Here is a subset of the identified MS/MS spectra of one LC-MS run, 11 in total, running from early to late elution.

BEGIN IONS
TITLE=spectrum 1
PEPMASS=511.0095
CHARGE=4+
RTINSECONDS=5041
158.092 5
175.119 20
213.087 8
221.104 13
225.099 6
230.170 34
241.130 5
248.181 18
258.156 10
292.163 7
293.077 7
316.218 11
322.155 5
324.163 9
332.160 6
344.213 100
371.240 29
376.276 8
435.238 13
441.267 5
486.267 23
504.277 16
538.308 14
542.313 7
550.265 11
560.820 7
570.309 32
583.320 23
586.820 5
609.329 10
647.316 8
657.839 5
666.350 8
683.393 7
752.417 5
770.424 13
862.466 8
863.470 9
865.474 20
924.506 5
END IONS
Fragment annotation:
344.213 → b_1
230.170 → cleaved tag
570.309 → b_3
371.240 → y_3-CH4SO
175.119 → y_1
435.238 → y_3
770.424 → b_5
316.218 → a_1
258.156 → y_2-CH4SO
683.393 → b_4
542.313 → a_3
225.099 → internal SH
158.092 → y_1-NH3
322.155 → y_2
441.267 → b_2
752.417 → b_5-H2O
Interpretation: [TMT6plex]-NPEISHMLNNPELM[Oxidation]R selected as M+1 (probable, 85%); alternatively [TMT6plex]-NPEISHMLN[Deamidated]NPELM[Oxidation]R (outside chance, 5%)
The 1 Da shift has two readings: isotope or deamidation.
Formula: C83[13C]4H143N24[15N]O27S2
Protein match: Ubiquilin-4 (UBQLN4, Q9NRR5)
Protein positions: 232-246
Observed mass: 2040.009 Da (M+1 peak)

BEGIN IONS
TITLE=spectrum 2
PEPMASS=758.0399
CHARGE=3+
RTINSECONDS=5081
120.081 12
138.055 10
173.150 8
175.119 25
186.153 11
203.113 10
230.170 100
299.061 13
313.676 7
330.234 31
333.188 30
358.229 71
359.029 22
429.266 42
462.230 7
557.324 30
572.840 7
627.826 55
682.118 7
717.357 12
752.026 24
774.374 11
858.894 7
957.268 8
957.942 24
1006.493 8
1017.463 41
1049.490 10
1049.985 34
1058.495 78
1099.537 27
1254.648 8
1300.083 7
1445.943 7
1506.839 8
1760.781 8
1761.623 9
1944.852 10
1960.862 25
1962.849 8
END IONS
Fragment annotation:
230.170 → cleaved tag
358.229 → b_1
627.826 → y_8 2+
429.266 → b_2
1017.463 → b_7
330.234 → a_1
333.188 → y_3
557.324 → b_3
175.119 → y_1
752.026 → p-NH3 3+
120.081 → imm. F
717.357 → b_4
774.374 → b_5
1254.648 → y_8
462.230 → y_4
Interpretation: [TMT6plex]-QAQC[Carbamidomethyl]GQDFQC[Carbamidomethyl]K[TMT6plex]ETGR selected as M+1 (secure, 99%)
Formula: C87[13C]8H153N27[15N]2O31S2
Protein match: Complement component C8 alpha chain (C8A, P07357)
Protein positions: 93-107
Observed mass: 2271.098 Da (M+1 peak)

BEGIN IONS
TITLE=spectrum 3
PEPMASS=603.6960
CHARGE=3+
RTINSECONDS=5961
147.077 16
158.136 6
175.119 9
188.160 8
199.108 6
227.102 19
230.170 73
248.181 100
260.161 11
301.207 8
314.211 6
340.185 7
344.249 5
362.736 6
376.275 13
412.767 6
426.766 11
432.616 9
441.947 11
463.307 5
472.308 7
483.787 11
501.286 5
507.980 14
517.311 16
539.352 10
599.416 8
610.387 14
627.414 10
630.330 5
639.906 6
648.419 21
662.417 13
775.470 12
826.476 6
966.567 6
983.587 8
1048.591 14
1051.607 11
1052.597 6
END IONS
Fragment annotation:
230.170 → cleaved tag
147.077 → y_1
610.387 → b_4-NH3
662.417 → b_8 2+
775.470 → b_10 2+
426.766 → b_6 2+
483.787 → b_7 2+
260.161 → y_2
539.352 → b_3-NH3
627.414 → b_4
599.416 → a_4
340.185 → internal PEL
966.567 → b_7
314.211 → b_4 2+
362.736 → b_5 2+
Interpretation: [TMT6plex]-RGLAPQNK[TMT6plex]PELQ (secure, 99%)
Formula: C74[13C]8H139N21[15N]2O22
Protein match: Protein FAM107B (FAM107B, Q9H098)
Protein positions: 43-54
Observed mass: 1808.066 Da

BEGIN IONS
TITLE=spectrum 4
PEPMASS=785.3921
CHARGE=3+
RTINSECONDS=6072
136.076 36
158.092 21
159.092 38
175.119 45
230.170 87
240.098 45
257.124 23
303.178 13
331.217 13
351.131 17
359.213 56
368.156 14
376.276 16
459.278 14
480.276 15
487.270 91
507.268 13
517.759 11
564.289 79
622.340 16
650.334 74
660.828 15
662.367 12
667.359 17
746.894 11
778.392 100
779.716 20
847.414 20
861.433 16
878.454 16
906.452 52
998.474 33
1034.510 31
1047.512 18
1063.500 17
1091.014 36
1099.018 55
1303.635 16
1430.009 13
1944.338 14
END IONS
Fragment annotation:
778.392 → b_4
487.270 → b_2
230.170 → cleaved tag
564.289 → y_6
650.334 → b_3
359.213 → b_1
906.452 → b_5
175.119 → y_1
159.092 → imm. W
136.076 → imm. Y
998.474 → y_17 2+
1034.510 → b_6
257.124 → internal QQ
158.092 → y_1-NH3
779.716 → p-NH3 3+
1047.512 → y_10-NH3
861.433 → y_9-NH3
878.454 → y_9
1303.635 → y_12-NH3
622.340 → a_3
660.828 → y_12 2+
459.278 → a_2
331.217 → a_1
507.268 → y_5
303.178 → y_3
Interpretation: [TMT6plex]-EQYQQQQQWGSR[Methyl]GGFAGR (probable, 85%); alternatively something unlisted (outside chance, 15%)
Formula: C99[13C]4H153N32[15N]O31
Protein match: Heterogeneous nuclear ribonucleoprotein D0 (HNRNPD, Q14103)
Protein positions: 261-278
Observed mass: 2353.154 Da

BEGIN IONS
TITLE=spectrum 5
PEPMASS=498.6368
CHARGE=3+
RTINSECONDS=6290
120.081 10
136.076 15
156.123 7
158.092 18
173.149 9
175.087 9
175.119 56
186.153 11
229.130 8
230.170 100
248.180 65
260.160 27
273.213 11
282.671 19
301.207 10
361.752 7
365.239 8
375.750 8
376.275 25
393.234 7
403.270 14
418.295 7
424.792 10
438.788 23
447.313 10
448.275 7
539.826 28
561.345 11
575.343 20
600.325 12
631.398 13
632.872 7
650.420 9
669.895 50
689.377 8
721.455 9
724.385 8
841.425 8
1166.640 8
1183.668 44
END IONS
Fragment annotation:
230.170 → cleaved tag
175.119 → y_1
539.826 → b_5 2+
438.788 → b_4 2+
575.343 → b_6 2+
158.092 → y_1-NH3
403.270 → b_3 2+
273.213 → a_1
301.207 → b_1
120.081 → imm. F
689.377 → y_6
229.130 → y_2-NH3
448.275 → b_2
Interpretation: [TMT6plex]-AFK[TMT6plex]AW[Oxidation]AVAR (probable, 90%)
Formula: C65[13C]8H114N16[15N]2O15
Protein match: Albumin (ALB, P02768)
Protein positions: 234-242
Observed mass: 1492.889 Da

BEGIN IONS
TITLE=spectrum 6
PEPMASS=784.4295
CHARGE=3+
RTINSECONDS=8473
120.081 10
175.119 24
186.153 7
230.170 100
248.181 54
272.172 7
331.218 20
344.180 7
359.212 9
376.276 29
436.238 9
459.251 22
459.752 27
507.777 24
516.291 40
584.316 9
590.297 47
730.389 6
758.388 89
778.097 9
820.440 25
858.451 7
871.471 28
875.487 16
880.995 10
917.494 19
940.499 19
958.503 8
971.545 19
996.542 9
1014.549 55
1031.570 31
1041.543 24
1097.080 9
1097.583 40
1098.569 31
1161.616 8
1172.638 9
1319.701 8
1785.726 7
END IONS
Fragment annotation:
230.170 → cleaved tag
758.388 → b_6
1014.549 → y_10-NH3
590.297 → b_4
516.291 → y_10 2+
1031.570 → y_10
871.471 → b_7
459.752 → y_9-NH3 2+ isotope
820.440 → y_8-NH3
1041.543 → b_9-H2O
175.119 → y_1
507.777 → y_10-NH3 2+
459.251 → y_9-NH3 2+
331.218 → a_1
940.499 → b_8-H2O
917.494 → y_9-NH3
120.081 → imm. F
880.995 → y_17 2+
359.212 → b_1
584.316 → y_6
996.542 → b_18 2+
778.097 → p-H2O 3+
1172.638 → b_10
1161.616 → y_11-NH3
958.503 → b_8
1319.701 → b_11
272.172 → y_2
730.389 → a_6
Interpretation: [TMT6plex]-EGSSPALSTLFPPPRAPGSPR selected as M+1 (secure, 99%)
Formula: C102[13C]4H169N28[15N]O31
Protein match: Solute carrier family 12 member 9 (SLC12A9, Q9BXP2)
Protein positions: 656-676
Observed mass: 2350.267 Da (M+1 peak)

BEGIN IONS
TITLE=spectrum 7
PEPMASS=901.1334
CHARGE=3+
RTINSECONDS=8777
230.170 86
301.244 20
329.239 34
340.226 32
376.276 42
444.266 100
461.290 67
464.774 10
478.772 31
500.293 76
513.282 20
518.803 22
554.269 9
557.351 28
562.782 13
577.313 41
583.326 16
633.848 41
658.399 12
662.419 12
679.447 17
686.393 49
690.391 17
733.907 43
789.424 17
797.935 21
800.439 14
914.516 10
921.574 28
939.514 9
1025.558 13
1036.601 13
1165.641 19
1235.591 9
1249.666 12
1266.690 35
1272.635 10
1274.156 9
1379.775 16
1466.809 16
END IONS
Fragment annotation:
444.266 → b_2
230.170 → cleaved tag
461.290 → y_5 2+
686.393 → b_4
733.907 → y_10 2+
376.276 → y_1
633.848 → y_8 2+
1266.690 → y_8
329.239 → b_1
340.226 → y_3 2+
478.772 → b_6 2+
557.351 → b_3
921.574 → y_5
518.803 → y_6 2+
797.935 → y_11 2+
301.244 → a_1
513.282 → internal LENR
1165.641 → y_7
679.447 → y_3
690.391 → y_9 2+
789.424 → y_11-NH3 2+
1379.775 → y_9
583.326 → y_7 2+
1466.809 → y_10
800.439 → b_5
1036.601 → y_6
1249.666 → y_8-NH3
662.419 → y_3-NH3
658.399 → a_4
554.269 → b_7 2+
939.514 → b_6-NH3
1235.591 → b_8
Interpretation: [TMT6plex]-VDLENRC[Trioxidation]QSLTEDLEFRK[TMT6plex] (probable, 90%)
Formula: C108[13C]8H191N29[15N]2O40S
Protein match: Lamin-B1 (LMNB1, P20700)
Protein positions: 192-209
Observed mass: 2700.378 Da

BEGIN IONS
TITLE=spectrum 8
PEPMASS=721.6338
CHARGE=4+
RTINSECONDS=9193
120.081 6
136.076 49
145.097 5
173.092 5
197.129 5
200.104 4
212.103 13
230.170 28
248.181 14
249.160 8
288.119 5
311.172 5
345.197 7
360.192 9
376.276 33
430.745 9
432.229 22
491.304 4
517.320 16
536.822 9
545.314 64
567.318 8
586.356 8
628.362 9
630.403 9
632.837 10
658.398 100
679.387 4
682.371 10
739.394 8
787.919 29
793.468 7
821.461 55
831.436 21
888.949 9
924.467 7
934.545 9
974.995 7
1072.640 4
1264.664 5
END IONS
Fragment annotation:
658.398 → b_4
545.314 → b_3
821.461 → b_5
136.076 → imm. Y
376.276 → y_1
787.919 → y_11 2+
230.170 → cleaved tag
432.229 → b_2
831.436 → y_12 2+
517.320 → a_3
212.103 → internal PN
632.837 → y_8 2+
682.371 → y_9 2+
934.545 → b_6
888.949 → y_13 2+
628.362 → y_3
630.403 → a_4
567.318 → y_7 2+
739.394 → y_10 2+
793.468 → a_5
924.467 → y_14 2+
345.197 → b_1
974.995 → y_15 2+
120.081 → imm. F
1264.664 → y_8
311.172 → internal PNV
145.097 → internal TA-CO
173.092 → internal TA
288.119 → internal TAD
491.304 → y_2
Interpretation: [TMT6plex]-DSIIYLTADSPNVMTTFRHDK[TMT6plex] selected as M+1 (secure, 99%)
Formula: C122[13C]8H206N30[15N]2O39S
Protein match: tRNA methyltransferase 10 homolog C (TRMT10C, Q7L0Y3)
Protein positions: 285-305
Observed mass: 2882.506 Da (M+1 peak)

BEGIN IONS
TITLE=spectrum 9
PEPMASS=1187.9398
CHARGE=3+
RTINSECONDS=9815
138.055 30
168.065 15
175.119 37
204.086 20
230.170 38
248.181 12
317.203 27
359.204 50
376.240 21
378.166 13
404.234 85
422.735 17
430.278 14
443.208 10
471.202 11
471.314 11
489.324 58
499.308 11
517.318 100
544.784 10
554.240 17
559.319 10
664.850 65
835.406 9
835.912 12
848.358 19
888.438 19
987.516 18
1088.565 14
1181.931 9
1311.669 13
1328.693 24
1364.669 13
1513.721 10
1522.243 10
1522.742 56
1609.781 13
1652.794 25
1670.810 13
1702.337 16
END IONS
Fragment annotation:
517.318 → b_3
404.234 → b_2
664.850 → y_12 2+
489.324 → a_3
1522.742 → y_28 2+ isotope
230.170 → cleaved tag
175.119 → y_1
317.203 → b_1
1652.794 → y_15-NH3
1328.693 → y_12
376.240 → a_2
888.438 → b_7
987.516 → b_8
422.735 → y_7 2+
1088.565 → b_9
430.278 → y_4
1311.669 → y_12-NH3
378.166 → internal TFE
1364.669 → b_11
835.912 → y_15 2+ isotope
499.308 → b_3-H2O
471.202 → internal PGC[Carbamidomethyl]GV
559.319 → y_5
1513.721 → y_28-NH3 2+
1522.243 → y_28 2+
835.406 → y_15 2+
Interpretation: [TMT6plex]-SSIPGC[Carbamidomethyl]GVTFEIVSNIPEDAQGVEEREALAR selected as M+2 (probable, 90%)
Formula: C149[13C]4H248N41[15N]O53S
Protein match: Kinesin-like protein KIF13B (KIF13B, Q9NQT8)
Protein positions: 1293-1323
Observed mass: 3560.798 Da (M+2 peak)

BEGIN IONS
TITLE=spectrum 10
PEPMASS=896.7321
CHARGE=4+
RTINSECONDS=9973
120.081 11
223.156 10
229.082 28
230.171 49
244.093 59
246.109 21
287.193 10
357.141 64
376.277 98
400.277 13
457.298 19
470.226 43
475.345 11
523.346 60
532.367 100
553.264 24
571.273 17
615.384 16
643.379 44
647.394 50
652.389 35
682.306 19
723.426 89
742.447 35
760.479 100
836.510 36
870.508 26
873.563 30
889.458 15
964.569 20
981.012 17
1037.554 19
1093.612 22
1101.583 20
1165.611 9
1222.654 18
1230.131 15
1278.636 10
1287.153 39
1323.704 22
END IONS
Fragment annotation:
532.367 → y_3
760.479 → y_5
376.277 → y_1
244.093 → internal EN
647.394 → y_4
230.171 → cleaved tag
643.379 → b_4
1287.153 → b_21 2+
742.447 → b_5
873.563 → y_6
870.508 → b_6
1101.583 → b_18 2+
1037.554 → b_17 2+
457.298 → b_3
981.012 → b_16 2+
615.384 → a_4
1230.131 → b_20 2+
400.277 → b_2
120.081 → imm. F
475.345 → y_2
287.193 → b_1
1278.636 → b_21-NH3 2+
1165.611 → b_19 2+
Interpretation: [TMT6plex]-GLGWVQFSSEEGLRNALQQENHIIDGVK[TMT6plex] selected as M+1 (secure, 99%)
Formula: C153[13C]8H254N42[15N]2O48
Protein match: SRA stem-loop-interacting RNA-binding protein, mitochondrial (SLIRP, Q9GZT3)
Protein positions: 61-88
Observed mass: 3582.899 Da (M+1 peak)

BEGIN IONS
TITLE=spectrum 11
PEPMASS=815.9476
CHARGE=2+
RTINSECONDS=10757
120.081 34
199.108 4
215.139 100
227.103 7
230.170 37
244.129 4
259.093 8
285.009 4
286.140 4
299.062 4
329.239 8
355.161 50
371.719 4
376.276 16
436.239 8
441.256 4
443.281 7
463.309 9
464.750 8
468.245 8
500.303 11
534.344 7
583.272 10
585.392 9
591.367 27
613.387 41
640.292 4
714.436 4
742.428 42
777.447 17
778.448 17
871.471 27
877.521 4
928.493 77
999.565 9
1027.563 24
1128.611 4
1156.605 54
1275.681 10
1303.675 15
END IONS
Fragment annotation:
215.139 → y_2
928.493 → b_7
1156.605 → b_9
742.428 → b_5
613.387 → b_4
230.170 → cleaved tag
120.081 → imm. F
871.471 → b_6
1027.563 → b_8
1303.675 → b_10
500.303 → b_3
1275.681 → a_10
999.565 → a_8
585.392 → a_4
259.093 → internal EE
329.239 → b_1
443.281 → b_2
286.140 → internal EGV
1128.611 → a_9
714.436 → a_5
Interpretation: [TMT6plex]-VNGLEEGVEFLPV (secure, 99%)
Formula: C72[13C]4H120N15[15N]O23
Protein match: Suppressor of tumorigenicity 14 protein (ST14, Q9Y5Y6)
Protein positions: 29-41
Observed mass: 1629.881 Da

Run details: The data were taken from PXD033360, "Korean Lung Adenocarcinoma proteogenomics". Species: Homo sapiens. Peptides were generated by digestion with trypsin. Instrument: Q Exactive; fragmentation: HCD.